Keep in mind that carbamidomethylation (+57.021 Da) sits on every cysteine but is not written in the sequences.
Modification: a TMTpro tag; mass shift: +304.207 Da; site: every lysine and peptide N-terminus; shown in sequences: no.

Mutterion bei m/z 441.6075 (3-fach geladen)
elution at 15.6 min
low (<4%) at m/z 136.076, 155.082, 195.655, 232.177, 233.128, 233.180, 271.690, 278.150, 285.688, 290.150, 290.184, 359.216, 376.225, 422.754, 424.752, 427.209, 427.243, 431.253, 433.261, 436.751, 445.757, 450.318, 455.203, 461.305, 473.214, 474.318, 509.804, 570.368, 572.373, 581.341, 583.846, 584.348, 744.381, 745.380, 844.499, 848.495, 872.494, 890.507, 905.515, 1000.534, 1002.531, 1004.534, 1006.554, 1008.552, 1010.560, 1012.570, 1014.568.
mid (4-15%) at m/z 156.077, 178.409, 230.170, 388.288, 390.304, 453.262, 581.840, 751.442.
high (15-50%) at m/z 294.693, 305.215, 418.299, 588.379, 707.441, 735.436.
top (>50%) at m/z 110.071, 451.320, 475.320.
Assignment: LPGWGGK
Posterior probability: 0.35
Other possibilities: LGPWGGK [0.25]
These differ by one swap of neighbours.
Identified fragments (first sequence): [(305.215, "cleaved tag"), (376.225, "y4++"), (390.304, "a1+"), (418.299, "b1+"), (451.320, "y1+"), (453.262, "y6++"), (455.203, "internal-PGWGG"), (572.373, "b3+"), (751.442, "y4+"), (844.499, "a6+"), (872.494, "b6+"), (905.515, "y6+")]

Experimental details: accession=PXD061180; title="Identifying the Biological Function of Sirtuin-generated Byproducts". Organism: Homo sapiens. Conditions of this sample: strain: HCT116; material: cell lysate; extract: soluble fraction after 48-58 °C heat gradient; multiplexed treatments: water control, O-acetyl-ADP-ribose, ADP-ribose, nicotinamide, NAD, AMP (1 mM each). Proteolysis was carried out with trypsin. Acquired on Orbitrap Fusion Lumos with HCD.